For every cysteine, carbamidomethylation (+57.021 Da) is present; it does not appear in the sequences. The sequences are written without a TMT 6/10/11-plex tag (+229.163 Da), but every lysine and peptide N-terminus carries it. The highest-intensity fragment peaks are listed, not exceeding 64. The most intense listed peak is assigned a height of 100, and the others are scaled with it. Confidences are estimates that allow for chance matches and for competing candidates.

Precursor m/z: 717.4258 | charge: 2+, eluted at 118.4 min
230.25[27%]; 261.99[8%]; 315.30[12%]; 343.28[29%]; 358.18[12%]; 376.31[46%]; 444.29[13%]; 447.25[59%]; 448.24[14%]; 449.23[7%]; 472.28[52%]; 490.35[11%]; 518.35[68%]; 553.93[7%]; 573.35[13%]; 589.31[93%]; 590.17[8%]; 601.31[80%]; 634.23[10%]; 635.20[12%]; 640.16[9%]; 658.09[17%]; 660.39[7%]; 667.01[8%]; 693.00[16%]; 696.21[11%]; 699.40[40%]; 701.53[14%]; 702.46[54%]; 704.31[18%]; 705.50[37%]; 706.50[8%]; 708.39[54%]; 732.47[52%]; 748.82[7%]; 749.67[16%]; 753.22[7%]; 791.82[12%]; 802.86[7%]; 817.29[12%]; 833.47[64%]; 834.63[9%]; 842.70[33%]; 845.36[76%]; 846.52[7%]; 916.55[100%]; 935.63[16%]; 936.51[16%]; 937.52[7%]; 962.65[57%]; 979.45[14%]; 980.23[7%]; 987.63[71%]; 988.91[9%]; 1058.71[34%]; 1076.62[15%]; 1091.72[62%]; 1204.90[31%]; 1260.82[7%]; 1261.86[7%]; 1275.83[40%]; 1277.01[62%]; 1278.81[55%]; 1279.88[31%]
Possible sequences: {"LEEMLAAAK": "almost certain"}
Theoretical neutral mass: 1432.8365 Da | Mass error: +0.4 ppm | Matched intensity: 63% | Species: Paratrimastix pyriformis | Measured neutral mass: 1432.837 Da
Interpreted peaks:
230.25[27%] unassigned; 261.99[8%] unassigned; 315.30[12%] a_1; 343.28[29%] b_1; 358.18[12%] y_1-H2O; 376.31[46%] y_1; 444.29[13%] a_2; 447.25[59%] y_2; 448.24[14%] y_2 iso1; 449.23[7%] unassigned; 472.28[52%] b_2; 490.35[11%] unassigned; 518.35[68%] y_3; 553.93[7%] unassigned; 573.35[13%] a_3; 589.31[93%] y_4; 590.17[8%] y_4 iso1; 601.31[80%] b_3; 634.23[10%] unassigned; 635.20[12%] unassigned; 640.16[9%] unassigned; 658.09[17%] unassigned; 660.39[7%] unassigned; 667.01[8%] unassigned; 693.00[16%] unassigned; 696.21[11%] unassigned; 699.40[40%] unassigned; 701.53[14%] unassigned; 702.46[54%] y_5; 704.31[18%] unassigned; 705.50[37%] unassigned; 706.50[8%] unassigned; 708.39[54%] precursor-H2O(2+); 732.47[52%] b_4; 748.82[7%] unassigned; 749.67[16%] unassigned; 753.22[7%] unassigned; 791.82[12%] unassigned; 802.86[7%] unassigned; 817.29[12%] unassigned; 833.47[64%] y_6; 834.63[9%] y_6 iso1; 842.70[33%] unassigned; 845.36[76%] b_5; 846.52[7%] b_5 iso1; 916.55[100%] b_6; 935.63[16%] unassigned; 936.51[16%] unassigned; 937.52[7%] unassigned; 962.65[57%] y_7; 979.45[14%] unassigned; 980.23[7%] unassigned; 987.63[71%] b_7; 988.91[9%] unassigned; 1058.71[34%] b_8; 1076.62[15%] unassigned; 1091.72[62%] y_8; 1204.90[31%] unassigned; 1260.82[7%] unassigned; 1261.86[7%] unassigned; 1275.83[40%] unassigned; 1277.01[62%] unassigned; 1278.81[55%] unassigned; 1279.88[31%] unassigned

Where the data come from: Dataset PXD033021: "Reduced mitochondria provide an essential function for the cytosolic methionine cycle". organism=Paratrimastix pyriformis. Sample conditions: material: cells; tmt channels: differential centrifugation subcellular fractions (LOPIT). The proteins underwent trypsin digestion. Instrument: Orbitrap Fusion (fragmentation by CID). Low-resolution MS/MS; allow 0.5 m/z on fragment masses.